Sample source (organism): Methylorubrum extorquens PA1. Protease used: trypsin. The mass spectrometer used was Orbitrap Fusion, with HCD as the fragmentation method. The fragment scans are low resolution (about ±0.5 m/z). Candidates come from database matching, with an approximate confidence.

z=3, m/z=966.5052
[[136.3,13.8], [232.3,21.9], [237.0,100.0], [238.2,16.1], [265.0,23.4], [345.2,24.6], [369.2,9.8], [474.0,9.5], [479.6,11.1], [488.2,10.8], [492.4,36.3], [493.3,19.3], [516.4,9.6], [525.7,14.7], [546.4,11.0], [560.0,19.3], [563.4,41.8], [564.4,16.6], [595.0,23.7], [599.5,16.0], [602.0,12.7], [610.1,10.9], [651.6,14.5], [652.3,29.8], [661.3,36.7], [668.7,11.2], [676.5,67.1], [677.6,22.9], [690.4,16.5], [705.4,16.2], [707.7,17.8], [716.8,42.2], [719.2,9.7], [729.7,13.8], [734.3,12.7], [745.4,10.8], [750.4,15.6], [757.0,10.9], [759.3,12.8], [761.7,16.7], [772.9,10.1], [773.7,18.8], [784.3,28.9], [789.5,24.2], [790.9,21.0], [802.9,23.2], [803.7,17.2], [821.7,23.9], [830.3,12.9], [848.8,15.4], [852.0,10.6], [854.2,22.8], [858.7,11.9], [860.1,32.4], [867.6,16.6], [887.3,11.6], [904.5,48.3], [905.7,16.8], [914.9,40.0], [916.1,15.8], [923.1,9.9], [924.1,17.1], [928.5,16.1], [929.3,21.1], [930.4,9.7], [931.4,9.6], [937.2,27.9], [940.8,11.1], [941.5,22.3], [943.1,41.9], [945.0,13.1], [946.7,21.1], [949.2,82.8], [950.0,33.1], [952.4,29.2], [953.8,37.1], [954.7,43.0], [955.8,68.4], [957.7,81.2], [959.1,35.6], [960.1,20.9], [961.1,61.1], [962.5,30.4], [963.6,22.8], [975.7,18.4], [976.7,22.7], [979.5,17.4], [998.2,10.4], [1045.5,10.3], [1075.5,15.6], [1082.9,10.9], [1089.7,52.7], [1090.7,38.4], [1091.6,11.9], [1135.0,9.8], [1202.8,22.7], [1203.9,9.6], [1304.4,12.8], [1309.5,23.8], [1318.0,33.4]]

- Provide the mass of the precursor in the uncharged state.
  Subtract 1.00728 from the m/z and multiply the result by 3: 2896.494 Da.

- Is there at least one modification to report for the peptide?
  None to report.

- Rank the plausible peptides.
  1. TYPGLPHGMLTVNADQLNADILAFIRG, secure

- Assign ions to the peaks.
  y6 at 676.5; y10 at 1089.7; y8 at 904.5; y5 at 563.4; y10+i at 1090.7; y4 at 492.4; y3 or b3-17 at 345.2; y7 at 789.5; y6+i at 677.6; y11 at 1202.8; y2 at 232.3; y9 at 975.7; y8+i at 905.7; y5+i at 564.4; y17(2+) at 916.1; imm. Y at 136.3; y14(2+) at 759.3; y11(2+) at 602.0; y5-17 at 546.4

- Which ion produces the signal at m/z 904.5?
  m/z 904.5 corresponds to y8, i.e. the last 8 residues (DILAFIRG), charge 1+.

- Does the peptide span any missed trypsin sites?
  1 found, after R26.

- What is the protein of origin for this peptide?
  Alpha/beta hydrolase (KEC54_20455, A0AAX3WBA5), residues 252 to 278 (shared; other genes: 2).